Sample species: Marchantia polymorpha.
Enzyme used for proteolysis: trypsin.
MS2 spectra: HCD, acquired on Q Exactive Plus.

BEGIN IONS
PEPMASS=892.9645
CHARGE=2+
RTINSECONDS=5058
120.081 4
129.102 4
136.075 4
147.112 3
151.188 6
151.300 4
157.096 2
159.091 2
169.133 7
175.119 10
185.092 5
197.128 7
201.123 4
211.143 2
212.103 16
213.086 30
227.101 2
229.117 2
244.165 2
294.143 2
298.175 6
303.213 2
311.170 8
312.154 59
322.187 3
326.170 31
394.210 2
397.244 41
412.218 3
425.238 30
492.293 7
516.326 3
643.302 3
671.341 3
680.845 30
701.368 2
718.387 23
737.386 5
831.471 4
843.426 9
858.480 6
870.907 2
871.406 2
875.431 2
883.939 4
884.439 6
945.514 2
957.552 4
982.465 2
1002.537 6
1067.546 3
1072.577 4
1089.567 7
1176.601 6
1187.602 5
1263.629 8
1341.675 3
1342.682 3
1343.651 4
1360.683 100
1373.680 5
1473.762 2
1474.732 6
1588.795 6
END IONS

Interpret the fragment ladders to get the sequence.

Precursor m/z 892.9645 at 2+ works out to 1783.914 Da neutral mass.

In the y series, reading runs from the C-terminus and begins at water plus a proton (19.018):
y1 175.119: +156.101 = R
y2 322.187: +147.068 = F
y4 492.293: +170.106 = tentatively A + V, or G + L/I, order unknown
y6 718.387: +226.094 = tentatively E + P, order unknown
y7 831.471: +113.084 = L/I
y8 945.514: +114.043 = N
y9 1002.537: +57.023 = G
y10 1089.567: +87.030 = S
y11 1176.601: +87.034 = S
y12 1263.629: +87.028 = S
y13 1360.683: +97.054 = P
y14 1473.762: +113.079 = L/I
y15 1588.795: +115.033 = D
From the last y ion to the intact peptide (MH+): 196.13 = tentatively P + V, order unknown

b series, N-terminal residue first, counted from a proton (1.007):
b2 197.128: +196.121 = tentatively P + V, order unknown
b3 312.154: +115.026 = D
b4 425.238: +113.084 = L/I

What the steps support is (196.121 Da)DLPSSSGNL(226.094 Da)(170.106 Da)FR; they leave the rest open. Each L may be isoleucine.

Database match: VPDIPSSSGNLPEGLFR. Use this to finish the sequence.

The gap of 196.121 is VP, calculated 196.121.
The gap of 226.094 is PE, calculated 226.095.
The gap of 170.106 is GL, calculated 170.106.
Whole peptide: calculated 1783.910 Da, measured 1783.914.

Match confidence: very strong, 99%
Assignments:
imm(F) 120.081
PS-CO internal 157.096
a_2 169.133
y_1 175.119
PS internal 185.092
b_2 197.128
DI-CO internal 201.123
IP internal 211.143
PD internal 213.086
PE internal 227.101
DI internal 229.117
b_3-H2O 294.143
IPS internal 298.175
b_3 312.154
y_2 322.187
PDI internal 326.170
a_4 397.244
b_4 425.238
y_4 492.293
y_13++ 680.845
y_6 718.387
y_14++ 737.386
y_7 831.471
y_16++ 843.426
y_8 945.514
y_9 1002.537
y_10 1089.567
y_11 1176.601
y_12 1263.629
y_13-H2O 1342.682
y_13-NH3 1343.651
y_13 1360.683
y_14 1473.762
y_15 1588.795